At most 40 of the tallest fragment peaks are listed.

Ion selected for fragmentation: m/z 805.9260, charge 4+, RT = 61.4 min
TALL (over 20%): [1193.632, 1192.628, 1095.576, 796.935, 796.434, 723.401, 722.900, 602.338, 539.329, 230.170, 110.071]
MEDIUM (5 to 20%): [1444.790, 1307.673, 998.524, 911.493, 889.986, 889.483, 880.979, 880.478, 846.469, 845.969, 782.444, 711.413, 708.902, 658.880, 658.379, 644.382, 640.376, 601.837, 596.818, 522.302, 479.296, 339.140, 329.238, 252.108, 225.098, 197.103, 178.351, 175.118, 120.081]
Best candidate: (tmt)-VSAGR(me)GSISSGLEFVSHNPPSEAATPPVAR (moderate, 75%)
Neutral mass: 3219.675 Da
Ions assigned: y1 = 175.12, y5 = 539.33, y6 = 640.38, y7 = 711.41, y8 = 782.44, y9 = 911.49, y10 = 998.52, y11 = 1095.58, y12 = 1192.63, y12²⁺ = 596.82, b1 = 329.24, b11²⁺ = 601.84, b12²⁺ = 658.38, b13 = 1444.79, b13²⁺ = 722.90, b14²⁺ = 796.43, b15²⁺ = 845.97, b16²⁺ = 889.48, y5-NH3 = 522.30, b16-H2O²⁺ = 880.48, b16-NH3²⁺ = 880.98, internal-SH-CO = 197.10, internal-SH = 225.10, internal-HN = 252.11, internal-SHN = 339.14, immonium H = 110.07, immonium F = 120.08, cleaved tag = 230.17, b11²⁺ M+1 = 602.34, b12²⁺ M+1 = 658.88, b13²⁺ M+1 = 723.40, b14²⁺ M+1 = 796.94, b15²⁺ M+1 = 846.47, b16²⁺ M+1 = 889.99, y12 M+1 = 1193.63

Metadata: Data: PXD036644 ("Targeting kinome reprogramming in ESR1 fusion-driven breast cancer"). The study's record names Homo sapiens and Mus musculus. Sample conditions: material: patient-derived xenograft tumor; clinical group: ER-positive breast cancer; fraction: 04. Proteolysis: trypsin. Tandem mass spectra were obtained on LTQ Orbitrap by means of HCD fragmentation.